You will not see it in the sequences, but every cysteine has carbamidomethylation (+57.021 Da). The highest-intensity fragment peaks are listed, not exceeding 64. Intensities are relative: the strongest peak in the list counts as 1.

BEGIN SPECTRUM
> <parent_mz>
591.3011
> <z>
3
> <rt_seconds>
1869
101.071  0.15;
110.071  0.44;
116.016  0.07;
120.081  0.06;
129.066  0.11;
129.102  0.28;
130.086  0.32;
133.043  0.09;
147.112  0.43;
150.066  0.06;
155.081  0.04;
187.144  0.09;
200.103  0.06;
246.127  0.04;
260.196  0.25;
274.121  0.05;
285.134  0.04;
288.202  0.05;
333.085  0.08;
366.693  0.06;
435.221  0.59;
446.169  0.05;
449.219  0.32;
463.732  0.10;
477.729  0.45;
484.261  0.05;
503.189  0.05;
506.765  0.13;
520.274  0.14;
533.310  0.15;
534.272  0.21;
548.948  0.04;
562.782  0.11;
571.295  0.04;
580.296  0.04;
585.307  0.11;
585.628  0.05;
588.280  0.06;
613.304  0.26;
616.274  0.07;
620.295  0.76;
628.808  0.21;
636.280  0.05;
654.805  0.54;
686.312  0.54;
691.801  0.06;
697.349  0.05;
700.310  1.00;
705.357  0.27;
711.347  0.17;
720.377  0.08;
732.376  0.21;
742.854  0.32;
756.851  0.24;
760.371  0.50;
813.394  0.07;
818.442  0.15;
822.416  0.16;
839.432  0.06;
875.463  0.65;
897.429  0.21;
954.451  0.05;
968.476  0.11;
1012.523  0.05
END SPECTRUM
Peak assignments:
ion	m/z
y1	147.112
y2	260.196
y3 2+	187.144
y4	533.310
y6	705.357
y7	818.442
y8	875.463
y9	1012.523
y9 2+	506.765
y10 2+	580.296
y14 2+	822.416
b2	129.066
b3	200.103
b5	484.261
b6	613.304
b7	760.371
b8	897.429
b8 2+	449.219
b9	954.451
b9 2+	477.729
b10 2+	534.272
b11 2+	562.782
b12 2+	620.295
b13 2+	700.310
b14 2+	756.851
b15 2+	813.394
y1-H2O	129.102
y1-NH3	130.086
y10-H2O 2+	571.295
b13-NH3 2+	691.801
a2	101.071
a6	585.307
a7	732.376
precursor-NH3 3+	585.628
internal-CI-CO	246.127
internal-CI	274.121
internal-FH	285.134
internal-GDC	333.085
internal-LGDC	446.169
immonium H	110.071
immonium F	120.081
immonium C(cam)	133.043
Top candidate: GAAQREFHGLGDCIIK, very strong
Intensity explained: 72%
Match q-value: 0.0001
Source protein: ADP/ATP translocase 1 (SLC25A4, P12235)
Protein's organism: Homo sapiens
Residues whose order the peaks leave open: G1-A2, Q4-R5

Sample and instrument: This sample is of Homo sapiens origin. Sample conditions: material: right atrium biopsy; clinical group: mitral valve regurgitation; fraction: 3. Digest: trypsin. The instrument was Q Exactive, and the fragmentation method was HCD.